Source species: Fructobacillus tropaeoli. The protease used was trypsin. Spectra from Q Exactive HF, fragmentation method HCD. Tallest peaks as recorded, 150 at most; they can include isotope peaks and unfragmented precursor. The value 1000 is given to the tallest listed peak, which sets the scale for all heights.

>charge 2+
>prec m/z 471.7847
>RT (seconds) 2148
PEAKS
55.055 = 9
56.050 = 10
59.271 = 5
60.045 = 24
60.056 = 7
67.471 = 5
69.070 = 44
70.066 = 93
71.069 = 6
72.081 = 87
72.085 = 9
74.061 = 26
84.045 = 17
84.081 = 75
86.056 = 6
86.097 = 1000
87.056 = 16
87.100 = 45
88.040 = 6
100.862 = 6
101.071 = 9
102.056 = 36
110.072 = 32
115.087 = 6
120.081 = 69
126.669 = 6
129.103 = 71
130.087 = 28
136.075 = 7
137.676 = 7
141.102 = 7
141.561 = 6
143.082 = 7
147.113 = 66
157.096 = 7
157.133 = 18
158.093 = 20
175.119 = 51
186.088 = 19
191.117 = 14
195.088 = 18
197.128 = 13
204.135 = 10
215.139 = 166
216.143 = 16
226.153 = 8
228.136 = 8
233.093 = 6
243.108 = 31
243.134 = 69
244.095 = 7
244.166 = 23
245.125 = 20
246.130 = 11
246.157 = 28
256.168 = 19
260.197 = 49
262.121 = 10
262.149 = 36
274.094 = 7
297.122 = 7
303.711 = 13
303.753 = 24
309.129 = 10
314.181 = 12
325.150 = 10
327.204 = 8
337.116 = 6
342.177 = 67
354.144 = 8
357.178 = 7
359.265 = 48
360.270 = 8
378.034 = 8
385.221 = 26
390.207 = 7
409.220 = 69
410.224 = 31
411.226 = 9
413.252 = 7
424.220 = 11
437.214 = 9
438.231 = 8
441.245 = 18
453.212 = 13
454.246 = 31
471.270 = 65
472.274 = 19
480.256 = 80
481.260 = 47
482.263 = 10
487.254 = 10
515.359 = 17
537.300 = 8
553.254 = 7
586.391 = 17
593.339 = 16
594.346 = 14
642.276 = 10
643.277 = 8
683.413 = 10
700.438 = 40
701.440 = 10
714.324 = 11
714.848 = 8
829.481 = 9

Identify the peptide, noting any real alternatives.
#1 IENAGVVLK 99%

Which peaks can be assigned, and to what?
m/z 72.081: imm(V)
m/z 84.045: imm(E-18)
m/z 84.081: imm(K-17)
m/z 86.097: imm(L/I)
m/z 87.056: imm(N)
m/z 87.100: imm(L/I)+i
m/z 102.056: imm(E)
m/z 129.103: y1-18
m/z 130.087: y1-17
m/z 147.113: y1
m/z 157.096: int GV
m/z 158.093: int NA-28
m/z 186.088: int NA
m/z 215.139: a2
m/z 216.143: a2+i
m/z 228.136: int AGV
m/z 243.108: int NAG
m/z 243.134: b2
m/z 244.095: int EN
m/z 256.168: int GVV
m/z 260.197: y2
m/z 327.204: int AGVV
m/z 342.177: int NAGV
m/z 357.178: b3
m/z 359.265: y3
m/z 360.270: y3+i
m/z 515.359: y5
m/z 586.391: y6
m/z 683.413: y7-17
m/z 700.438: y7
m/z 701.440: y7+i
m/z 829.481: y8